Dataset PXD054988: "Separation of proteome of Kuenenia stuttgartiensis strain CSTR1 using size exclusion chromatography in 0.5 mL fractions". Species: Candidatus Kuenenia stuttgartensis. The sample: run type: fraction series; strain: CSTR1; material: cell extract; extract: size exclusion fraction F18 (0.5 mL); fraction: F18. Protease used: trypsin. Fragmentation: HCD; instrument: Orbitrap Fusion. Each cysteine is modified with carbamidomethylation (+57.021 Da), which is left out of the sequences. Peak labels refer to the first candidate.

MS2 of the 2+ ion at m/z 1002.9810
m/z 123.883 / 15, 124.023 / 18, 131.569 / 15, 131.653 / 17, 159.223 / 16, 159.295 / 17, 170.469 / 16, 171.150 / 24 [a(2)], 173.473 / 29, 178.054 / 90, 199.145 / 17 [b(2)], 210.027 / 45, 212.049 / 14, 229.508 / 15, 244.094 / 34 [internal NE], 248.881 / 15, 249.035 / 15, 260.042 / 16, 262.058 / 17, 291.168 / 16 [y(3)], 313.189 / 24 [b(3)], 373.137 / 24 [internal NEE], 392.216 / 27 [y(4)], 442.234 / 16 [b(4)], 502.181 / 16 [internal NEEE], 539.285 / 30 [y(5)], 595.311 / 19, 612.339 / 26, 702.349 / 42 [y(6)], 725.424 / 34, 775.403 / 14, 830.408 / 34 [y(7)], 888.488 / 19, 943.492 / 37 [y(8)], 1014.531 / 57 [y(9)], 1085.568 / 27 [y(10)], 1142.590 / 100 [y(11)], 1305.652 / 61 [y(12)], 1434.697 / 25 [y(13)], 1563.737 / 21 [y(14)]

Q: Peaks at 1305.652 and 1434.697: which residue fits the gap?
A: Gap: 129.045 | Match: glutamate (E) | Residue mass: 129.043

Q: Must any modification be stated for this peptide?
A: No, none to report.

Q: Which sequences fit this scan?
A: {"VVNEEEYGAALQYFTGSK": "almost certain, 99%"}

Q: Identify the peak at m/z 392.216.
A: m/z 392.216 corresponds to y(4), i.e. the last 4 residues (TGSK), charge 1+.

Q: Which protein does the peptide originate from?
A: DNA polymerase beta (polX, Q1Q353, Kuenenia stuttgartiensis), residues 244 to 261.

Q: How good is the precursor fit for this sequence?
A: -0.1 ppm, based on a calculated m/z of 1002.9811.

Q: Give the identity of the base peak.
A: m/z 1142.590: y(11), the last 11 residues (GAALQYFTGSK), charge 1+.